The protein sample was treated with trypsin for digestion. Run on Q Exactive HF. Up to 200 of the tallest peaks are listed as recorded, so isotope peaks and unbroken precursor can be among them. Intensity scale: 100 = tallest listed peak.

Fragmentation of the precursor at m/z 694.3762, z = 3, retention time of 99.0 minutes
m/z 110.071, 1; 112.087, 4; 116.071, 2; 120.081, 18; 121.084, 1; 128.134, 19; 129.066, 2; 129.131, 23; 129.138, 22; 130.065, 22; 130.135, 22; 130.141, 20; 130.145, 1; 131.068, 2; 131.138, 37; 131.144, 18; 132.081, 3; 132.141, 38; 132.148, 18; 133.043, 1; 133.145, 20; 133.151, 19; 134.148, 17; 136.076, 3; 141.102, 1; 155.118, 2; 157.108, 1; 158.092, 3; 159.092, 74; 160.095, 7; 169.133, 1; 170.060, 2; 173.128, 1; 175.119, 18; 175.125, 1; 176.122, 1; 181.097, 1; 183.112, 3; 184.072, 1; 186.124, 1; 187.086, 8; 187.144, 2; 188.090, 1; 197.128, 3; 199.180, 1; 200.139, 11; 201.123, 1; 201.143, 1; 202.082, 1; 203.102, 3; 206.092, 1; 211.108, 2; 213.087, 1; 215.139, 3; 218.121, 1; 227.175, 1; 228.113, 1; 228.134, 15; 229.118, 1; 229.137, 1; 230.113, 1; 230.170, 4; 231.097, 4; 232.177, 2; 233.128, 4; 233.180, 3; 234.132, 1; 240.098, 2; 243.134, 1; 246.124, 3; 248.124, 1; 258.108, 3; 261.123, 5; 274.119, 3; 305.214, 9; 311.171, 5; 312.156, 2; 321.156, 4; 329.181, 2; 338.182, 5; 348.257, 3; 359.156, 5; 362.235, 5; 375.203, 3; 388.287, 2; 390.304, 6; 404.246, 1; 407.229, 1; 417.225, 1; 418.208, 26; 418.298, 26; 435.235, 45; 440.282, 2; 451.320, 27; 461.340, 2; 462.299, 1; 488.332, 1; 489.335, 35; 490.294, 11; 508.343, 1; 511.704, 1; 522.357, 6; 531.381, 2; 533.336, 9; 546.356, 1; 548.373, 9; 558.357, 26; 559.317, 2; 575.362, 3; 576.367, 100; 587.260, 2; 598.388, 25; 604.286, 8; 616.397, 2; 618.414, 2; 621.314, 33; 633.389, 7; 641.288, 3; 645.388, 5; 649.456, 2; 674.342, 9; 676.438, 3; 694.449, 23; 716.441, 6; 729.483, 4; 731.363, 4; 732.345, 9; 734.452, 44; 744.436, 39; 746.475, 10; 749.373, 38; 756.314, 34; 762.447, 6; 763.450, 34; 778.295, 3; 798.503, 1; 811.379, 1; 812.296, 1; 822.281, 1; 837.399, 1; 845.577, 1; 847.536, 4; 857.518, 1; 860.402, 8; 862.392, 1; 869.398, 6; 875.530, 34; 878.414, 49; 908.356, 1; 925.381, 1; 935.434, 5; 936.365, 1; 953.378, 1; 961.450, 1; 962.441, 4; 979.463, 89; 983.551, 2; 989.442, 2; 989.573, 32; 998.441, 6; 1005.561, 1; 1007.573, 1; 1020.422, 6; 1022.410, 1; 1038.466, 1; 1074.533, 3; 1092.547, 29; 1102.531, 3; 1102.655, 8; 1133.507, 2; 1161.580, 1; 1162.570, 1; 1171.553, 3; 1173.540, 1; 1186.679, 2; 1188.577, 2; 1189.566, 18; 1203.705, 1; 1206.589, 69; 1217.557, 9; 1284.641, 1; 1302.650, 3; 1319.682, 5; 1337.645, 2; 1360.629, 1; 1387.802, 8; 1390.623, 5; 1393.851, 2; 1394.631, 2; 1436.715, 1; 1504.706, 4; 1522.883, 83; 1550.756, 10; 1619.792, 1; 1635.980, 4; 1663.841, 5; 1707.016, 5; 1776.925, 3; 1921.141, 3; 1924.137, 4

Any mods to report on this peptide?
Yes, the peptide bears a TMTpro tag on the N-terminus.

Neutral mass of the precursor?
From (m/z − 1.00728) × 3 we get 2080.107 Da.

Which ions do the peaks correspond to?
175.119 -> y1 +R, 338.182 -> y2 +Y, 435.235 -> y3 +P, 218.121 -> y3 2+, 621.314 -> y4 +W, 749.373 -> y5 +Q, 878.414 -> y6 +E, 979.463 -> y7 +T, 1092.547 -> y8 +L, 1206.589 -> y9 +N, 1319.682 -> y10 +I, 418.298 -> b1 +[TMTpro]-L, 489.335 -> b2 +A, 576.367 -> b3 +S, 762.447 -> b4 +W, 875.530 -> b5 +I, 989.573 -> b6 +N, 1102.655 -> b7 +L, 1203.705 -> b8 +T, 157.108 -> y1-H2O, 158.092 -> y1-NH3, 321.156 -> y2-NH3, 417.225 -> y3-H2O, 418.208 -> y3-NH3, 604.286 -> y4-NH3, 732.345 -> y5-NH3, 860.402 -> y6-H2O, 961.450 -> y7-H2O, 962.441 -> y7-NH3, 1074.533 -> y8-H2O, 1188.577 -> y9-H2O, 1189.566 -> y9-NH3, 1302.650 -> y10-NH3, 558.357 -> b3-H2O, 744.436 -> b4-H2O, 857.518 -> b5-H2O, 1186.679 -> b8-NH3, 390.304 -> a1, 461.340 -> a2, 548.373 -> a3, 734.452 -> a4, 847.536 -> a5, 187.144 -> int(LT-CO), 197.128 -> int(LT-H2O), 200.139 -> int(IN-CO), 203.102 -> int(TE-CO), 213.087 -> int(TE-H2O), 215.139 -> int(LT), 228.134 -> int(IN), 230.113 -> int(EQ-CO), 231.097 -> int(TE), 233.128 -> int(PY-CO), 240.098 -> int(EQ-H2O), 246.124 -> int(SW-CO), 258.108 -> int(EQ), 261.123 -> int(PY), 274.119 -> int(SW), 311.171 -> int(NLT-H2O), 329.181 -> int(NLT), 359.156 -> int(TEQ), 112.087 -> R-NH3 immonium, 136.076 -> Y immonium, 159.092 -> W immonium, 305.214 -> intact tag, 128.134 -> reporter ion, 129.131 -> reporter ion, 129.138 -> reporter ion, 130.135 -> reporter ion, 130.141 -> reporter ion, 130.145 -> reporter ion, 131.138 -> reporter ion, 131.144 -> reporter ion, 132.141 -> reporter ion, 132.148 -> reporter ion, 133.145 -> reporter ion, 133.151 -> reporter ion, 134.148 -> reporter ion, 160.095 -> W immonium 13C, 176.122 -> y1 13C, 201.143 -> int(IN-CO) 13C, 229.137 -> int(IN) 13C, 234.132 -> int(PY-CO) 13C

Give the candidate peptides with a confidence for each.
[TMTpro]-LASWINLTEQWPYR
Reliability: 99%

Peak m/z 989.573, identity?
The peak at m/z 989.573 is the ion b6, which here means the first 6 residues (LASWIN), charge 1+.